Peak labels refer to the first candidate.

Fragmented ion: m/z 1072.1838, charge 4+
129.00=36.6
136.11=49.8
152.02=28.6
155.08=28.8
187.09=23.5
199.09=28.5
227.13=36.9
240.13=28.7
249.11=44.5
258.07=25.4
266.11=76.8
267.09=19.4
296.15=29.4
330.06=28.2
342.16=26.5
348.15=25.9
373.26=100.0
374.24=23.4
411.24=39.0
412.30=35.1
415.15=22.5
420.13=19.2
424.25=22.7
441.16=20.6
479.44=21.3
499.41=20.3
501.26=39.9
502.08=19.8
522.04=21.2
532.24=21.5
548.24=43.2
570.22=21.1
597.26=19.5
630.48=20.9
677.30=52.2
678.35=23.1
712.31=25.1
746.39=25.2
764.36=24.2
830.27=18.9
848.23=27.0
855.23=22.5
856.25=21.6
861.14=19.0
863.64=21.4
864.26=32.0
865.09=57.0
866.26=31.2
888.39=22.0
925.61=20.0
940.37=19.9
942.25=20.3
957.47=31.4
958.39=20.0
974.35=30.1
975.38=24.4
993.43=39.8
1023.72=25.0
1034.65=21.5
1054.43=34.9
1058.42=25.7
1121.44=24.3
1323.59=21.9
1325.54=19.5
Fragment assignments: nothing assigned
Best match: no confident match
Measured neutral mass: 4284.706 Da

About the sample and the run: Taxonomy: Mus musculus. Measurements were performed with Orbitrap Fusion Lumos as the instrument. Fragment masses are of low resolution, good to about 0.5 m/z.